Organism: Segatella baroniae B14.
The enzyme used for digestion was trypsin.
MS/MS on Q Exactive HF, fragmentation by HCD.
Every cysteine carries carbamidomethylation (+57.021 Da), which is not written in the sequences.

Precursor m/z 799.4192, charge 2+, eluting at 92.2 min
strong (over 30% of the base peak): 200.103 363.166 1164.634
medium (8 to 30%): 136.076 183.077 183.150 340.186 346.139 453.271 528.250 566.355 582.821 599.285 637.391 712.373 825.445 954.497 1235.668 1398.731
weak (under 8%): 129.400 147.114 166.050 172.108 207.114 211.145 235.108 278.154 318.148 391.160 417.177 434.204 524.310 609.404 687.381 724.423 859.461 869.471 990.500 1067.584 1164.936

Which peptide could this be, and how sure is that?
AQYAPIELIASYMK
Match probability: 99%

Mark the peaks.
imm Y 136.076
y1 147.114
a2 172.108
b2-NH3 183.077
int(PI-CO) 183.150
b2 200.103
int(YA-CO) 207.114
int(PI) 211.145
int(YA) 235.108
y2 278.154
int(PIE) 340.186
b3-NH3 346.139
b3 363.166
b4-NH3 417.177
b4 434.204
int(PIEL) 453.271
y4 528.250
int(PIELI) 566.355
y10++ 582.821
y5 599.285
int(PIELIA) 637.391
y6 712.373
y7 825.445
y8 954.497
y9 1067.584
y10 1164.634
y11 1235.668
y12 1398.731

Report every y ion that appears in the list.
y1, y2, y4, y5, y6, y7, y8, y9, y10, y11 and y12.

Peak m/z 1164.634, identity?
The ion y10 accounts for m/z 1164.634: the last 10 residues (PIELIASYMK), charge 1+.